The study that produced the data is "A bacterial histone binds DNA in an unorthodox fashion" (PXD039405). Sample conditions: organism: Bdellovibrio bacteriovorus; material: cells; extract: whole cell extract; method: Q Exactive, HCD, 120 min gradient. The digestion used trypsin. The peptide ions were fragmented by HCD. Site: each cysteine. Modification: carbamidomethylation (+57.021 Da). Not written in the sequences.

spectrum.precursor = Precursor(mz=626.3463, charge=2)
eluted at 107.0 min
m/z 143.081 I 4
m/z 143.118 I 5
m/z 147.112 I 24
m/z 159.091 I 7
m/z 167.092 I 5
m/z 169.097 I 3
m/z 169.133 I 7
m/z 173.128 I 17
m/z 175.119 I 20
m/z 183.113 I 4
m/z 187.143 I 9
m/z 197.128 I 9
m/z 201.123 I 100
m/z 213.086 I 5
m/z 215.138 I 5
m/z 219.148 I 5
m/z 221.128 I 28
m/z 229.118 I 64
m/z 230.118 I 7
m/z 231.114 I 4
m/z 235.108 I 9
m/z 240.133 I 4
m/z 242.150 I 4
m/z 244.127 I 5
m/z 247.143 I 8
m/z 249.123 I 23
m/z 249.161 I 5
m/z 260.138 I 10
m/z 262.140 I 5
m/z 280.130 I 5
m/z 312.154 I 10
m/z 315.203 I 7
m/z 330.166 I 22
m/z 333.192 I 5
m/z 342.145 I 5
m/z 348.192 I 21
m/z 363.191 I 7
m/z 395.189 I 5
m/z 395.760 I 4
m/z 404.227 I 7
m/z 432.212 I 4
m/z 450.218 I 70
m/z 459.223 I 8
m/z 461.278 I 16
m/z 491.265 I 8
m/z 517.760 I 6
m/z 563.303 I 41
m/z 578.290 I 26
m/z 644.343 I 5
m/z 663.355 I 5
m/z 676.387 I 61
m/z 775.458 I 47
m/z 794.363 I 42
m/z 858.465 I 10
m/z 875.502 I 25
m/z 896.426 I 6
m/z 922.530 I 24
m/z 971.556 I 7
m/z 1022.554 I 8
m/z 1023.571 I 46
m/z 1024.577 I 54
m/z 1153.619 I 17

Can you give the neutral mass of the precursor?
It comes to 1250.678 Da, via (m/z − 1.00728) × 2.

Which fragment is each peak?
147.11: y1
262.14: y2
363.19: y3
450.22: y4
563.30: y5
676.39: y6
775.46: y7
922.53: y8
1023.57: y9
229.12: b2
330.17: b3
244.13: y2-H2O
432.21: y4-H2O
312.15: b3-H2O
459.22: b4-H2O
201.12: a2
219.15: int FV-CO
221.13: int TF-CO
231.11: int TF-H2O
247.14: int FV
249.12: int TF
348.19: int TFV
461.28: int TFVL
1024.58: y9 13C

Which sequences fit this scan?
VETFVLISTDK - confident

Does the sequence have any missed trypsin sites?
There are none.

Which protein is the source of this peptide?
Capsular biosynthesis protein (AZI85_15985, A0A150WUC4, Bdellovibrio bacteriovorus), residues 398 to 408; number of other genes with the same peptide: 1.

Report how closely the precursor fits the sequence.
m/z (calc) = 626.3452; error = +1.8 ppm.